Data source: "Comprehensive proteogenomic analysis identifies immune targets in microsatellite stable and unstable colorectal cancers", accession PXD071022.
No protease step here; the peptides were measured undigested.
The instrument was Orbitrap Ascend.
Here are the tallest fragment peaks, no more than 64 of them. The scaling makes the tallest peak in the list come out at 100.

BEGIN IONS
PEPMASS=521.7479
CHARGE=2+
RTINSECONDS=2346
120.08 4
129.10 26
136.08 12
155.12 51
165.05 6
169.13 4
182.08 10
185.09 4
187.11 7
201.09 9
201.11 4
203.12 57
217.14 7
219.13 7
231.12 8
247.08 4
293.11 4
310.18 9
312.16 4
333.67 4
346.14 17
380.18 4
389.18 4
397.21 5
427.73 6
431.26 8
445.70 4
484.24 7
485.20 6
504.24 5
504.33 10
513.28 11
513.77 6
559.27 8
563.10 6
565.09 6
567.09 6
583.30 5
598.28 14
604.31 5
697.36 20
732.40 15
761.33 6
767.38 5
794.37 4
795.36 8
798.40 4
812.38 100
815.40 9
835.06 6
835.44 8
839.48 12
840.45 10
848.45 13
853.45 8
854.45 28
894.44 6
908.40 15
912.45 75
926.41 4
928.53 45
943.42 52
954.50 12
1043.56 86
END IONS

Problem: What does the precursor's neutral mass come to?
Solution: 1041.481 Da = 2 × (m/z − 1.00728).

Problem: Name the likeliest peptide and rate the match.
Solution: VMDVNSSKY
Certainty: 99%
Other contenders: none

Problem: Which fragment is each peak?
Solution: y1 182.08, y2 310.18, y3 397.21, y4 484.24, y5 598.28, y6 697.36, y7 812.38, y8 943.42, b2 231.12, b3 346.14, y3-NH3 380.18, y7-H2O 794.37, a2 203.12, imm. Y 136.08
Likely also present: DPVKAWKEA [z=2] - b3 312.16, y5 604.31, y6 732.40, y8 928.53, b8 954.50